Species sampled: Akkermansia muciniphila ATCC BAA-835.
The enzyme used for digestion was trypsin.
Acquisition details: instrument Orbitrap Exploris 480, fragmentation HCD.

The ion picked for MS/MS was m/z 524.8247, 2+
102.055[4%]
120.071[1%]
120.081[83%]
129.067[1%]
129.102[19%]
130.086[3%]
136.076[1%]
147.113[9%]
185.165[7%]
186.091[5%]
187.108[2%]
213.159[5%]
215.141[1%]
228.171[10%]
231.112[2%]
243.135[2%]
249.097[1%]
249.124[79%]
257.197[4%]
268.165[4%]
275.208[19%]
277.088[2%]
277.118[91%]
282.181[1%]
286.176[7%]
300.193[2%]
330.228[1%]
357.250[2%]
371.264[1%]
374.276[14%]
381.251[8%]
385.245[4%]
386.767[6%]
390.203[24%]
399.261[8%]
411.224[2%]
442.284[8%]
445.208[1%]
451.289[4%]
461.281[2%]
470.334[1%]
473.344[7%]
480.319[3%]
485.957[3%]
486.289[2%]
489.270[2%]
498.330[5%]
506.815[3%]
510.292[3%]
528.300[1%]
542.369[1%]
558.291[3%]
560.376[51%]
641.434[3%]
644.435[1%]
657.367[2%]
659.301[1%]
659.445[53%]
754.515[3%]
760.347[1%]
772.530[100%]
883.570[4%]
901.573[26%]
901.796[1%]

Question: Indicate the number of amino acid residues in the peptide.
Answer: The peptide has 9 residues.

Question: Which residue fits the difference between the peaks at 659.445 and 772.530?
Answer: Observed difference: 113.085. Matching residue: leucine or isoleucine (L/I). Residue mass: 113.084.

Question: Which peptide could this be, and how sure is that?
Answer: FELVSVVKK
Confidence: high

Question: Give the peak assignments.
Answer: 102.06 -> immonium E, 120.08 -> immonium F, 129.10 -> y1-H2O, 130.09 -> y1-NH3, 147.11 -> y1, 185.17 -> internal LV-CO, 187.11 -> internal VS, 213.16 -> internal LV, 215.14 -> internal EL-CO, 228.17 -> internal VK, 243.14 -> internal EL, 249.12 -> a2, 257.20 -> y2-H2O, 268.17 -> internal VSV-H2O, 275.21 -> y2, 277.12 -> b2, 282.18 -> internal LVS-H2O, 286.18 -> internal VSV, 300.19 -> internal LVS, 330.23 -> y6^2, 357.25 -> y3-NH3, 374.28 -> y3, 385.25 -> internal VSVV, 386.77 -> y7^2, 390.20 -> b3, 399.26 -> internal LVSV, 442.28 -> y8-H2O^2, 451.29 -> y8^2, 473.34 -> y4, 489.27 -> b4, 542.37 -> y5-H2O, 558.29 -> b5-H2O, 560.38 -> y5, 641.43 -> y6-H2O, 659.45 -> y6, 754.52 -> y7-H2O, 772.53 -> y7, 901.57 -> y8